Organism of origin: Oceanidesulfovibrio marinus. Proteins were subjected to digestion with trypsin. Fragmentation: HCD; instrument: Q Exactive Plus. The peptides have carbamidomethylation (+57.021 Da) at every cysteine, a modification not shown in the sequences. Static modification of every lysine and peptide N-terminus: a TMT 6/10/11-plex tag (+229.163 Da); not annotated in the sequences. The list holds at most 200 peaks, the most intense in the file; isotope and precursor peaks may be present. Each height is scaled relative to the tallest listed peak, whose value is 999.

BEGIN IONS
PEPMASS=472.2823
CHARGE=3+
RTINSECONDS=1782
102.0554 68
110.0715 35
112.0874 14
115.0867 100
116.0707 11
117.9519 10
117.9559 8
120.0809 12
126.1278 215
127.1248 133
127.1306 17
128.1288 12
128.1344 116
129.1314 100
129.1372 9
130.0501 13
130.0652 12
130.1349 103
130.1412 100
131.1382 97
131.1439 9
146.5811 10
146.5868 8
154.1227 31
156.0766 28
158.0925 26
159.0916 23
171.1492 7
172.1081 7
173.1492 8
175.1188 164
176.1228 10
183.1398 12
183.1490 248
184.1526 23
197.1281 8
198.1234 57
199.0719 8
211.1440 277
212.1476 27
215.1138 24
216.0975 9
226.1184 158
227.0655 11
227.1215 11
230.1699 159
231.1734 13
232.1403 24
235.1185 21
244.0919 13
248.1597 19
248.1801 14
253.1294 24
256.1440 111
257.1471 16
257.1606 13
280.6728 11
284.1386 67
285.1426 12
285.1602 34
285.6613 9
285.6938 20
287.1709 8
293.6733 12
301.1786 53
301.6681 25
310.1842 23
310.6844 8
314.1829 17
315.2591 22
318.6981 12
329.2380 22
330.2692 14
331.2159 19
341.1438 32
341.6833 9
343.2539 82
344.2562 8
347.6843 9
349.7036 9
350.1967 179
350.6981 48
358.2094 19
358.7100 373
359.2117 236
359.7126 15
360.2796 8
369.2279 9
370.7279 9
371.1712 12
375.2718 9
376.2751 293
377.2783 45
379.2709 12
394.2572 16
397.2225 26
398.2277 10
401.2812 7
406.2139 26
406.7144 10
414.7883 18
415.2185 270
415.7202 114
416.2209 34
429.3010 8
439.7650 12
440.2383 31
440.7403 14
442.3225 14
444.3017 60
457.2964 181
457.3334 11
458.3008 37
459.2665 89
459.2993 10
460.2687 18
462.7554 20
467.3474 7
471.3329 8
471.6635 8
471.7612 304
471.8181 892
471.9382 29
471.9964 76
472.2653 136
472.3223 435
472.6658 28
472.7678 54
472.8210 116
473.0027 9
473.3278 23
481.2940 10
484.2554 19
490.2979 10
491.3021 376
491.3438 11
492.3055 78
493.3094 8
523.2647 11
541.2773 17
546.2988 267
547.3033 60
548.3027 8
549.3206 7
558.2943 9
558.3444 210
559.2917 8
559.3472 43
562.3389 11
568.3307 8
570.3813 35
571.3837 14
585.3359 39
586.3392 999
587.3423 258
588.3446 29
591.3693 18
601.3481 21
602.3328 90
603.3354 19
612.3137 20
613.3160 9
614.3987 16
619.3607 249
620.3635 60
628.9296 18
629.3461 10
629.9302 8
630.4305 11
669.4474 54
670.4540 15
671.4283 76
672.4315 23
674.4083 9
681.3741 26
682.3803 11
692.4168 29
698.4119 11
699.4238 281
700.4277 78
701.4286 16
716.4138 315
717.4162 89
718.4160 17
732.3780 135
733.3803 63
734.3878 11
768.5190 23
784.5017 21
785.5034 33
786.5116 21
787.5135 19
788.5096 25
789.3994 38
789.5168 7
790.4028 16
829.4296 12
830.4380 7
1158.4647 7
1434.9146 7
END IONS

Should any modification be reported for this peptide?
No.

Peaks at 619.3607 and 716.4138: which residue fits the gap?
The peaks are 97.0531 apart, matching proline (P) with residue mass 97.0528.

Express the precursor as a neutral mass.
First m/z − 1.00728, then × 3: 1413.825 Da.

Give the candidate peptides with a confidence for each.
{"LNELPQDK": "99%"}

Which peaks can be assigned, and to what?
586.3392: b3, 491.3021: y2, 358.7100: y4(2+), 716.4138: y4, 376.2751: y1, 699.4238: b4, 211.1440: int(LP), 587.3423: b3 13C, 619.3607: y3, 183.1490: int(LP-CO), 359.2117: y4(2+) 13C, 126.1278: reporter ion, 558.3444: a3, 457.2964: b2, 350.1967: y4-NH3(2+), 230.1699: tag ion, 226.1184: int(PQ), 127.1248: reporter ion, 128.1344: reporter ion, 130.1349: reporter ion, 129.1314: reporter ion, 130.1412: reporter ion, 131.1382: reporter ion, 602.3328: y3-NH3, 717.4162: y4 13C, 343.2539: b1, 492.3055: y2 13C, 700.4277: b4 13C, 671.4283: a4, 102.0554: imm E, 620.3635: y3 13C, 198.1234: int(PQ-CO), 301.1786: y3-H2O(2+), 350.6981: y4-NH3(2+) 13C, 377.2783: y1 13C, 559.3472: a3 13C, 458.3008: b2 13C, 341.1438: int(PQD), 588.3446: b3 13C2, 212.1476: int(LP) 13C, 301.6681: y3-NH3(2+), 672.4315: a4 13C, 310.1842: y3(2+), 184.1526: int(LP-CO) 13C, 315.2591: a1, 601.3481: y3-H2O, 603.3354: y3-NH3 13C, 718.4160: y4 13C2, 127.1306: reporter ion, 701.4286: b4 13C2, 359.7126: y4(2+) 13C2, 231.1734: tag ion 13C, 244.0919: int(NE), 128.1288: reporter ion, 227.1215: int(PQ) 13C, 129.1372: reporter ion, 216.0975: int(NE-CO), 131.1439: reporter ion, 349.7036: y4-H2O(2+), 344.2562: b1 13C, 568.3307: b3-H2O, 429.3010: a2, 493.3094: y2 13C2, 310.6844: y3(2+) 13C

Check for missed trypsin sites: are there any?
Zero.

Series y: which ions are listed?
y1, y2, y3 and y4.

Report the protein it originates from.
Pyridine nucleotide-disulfide oxidoreductase (E8L03_03750, A0ABX6NCM5), residues 512 to 519; number of other genes with the same peptide: 1.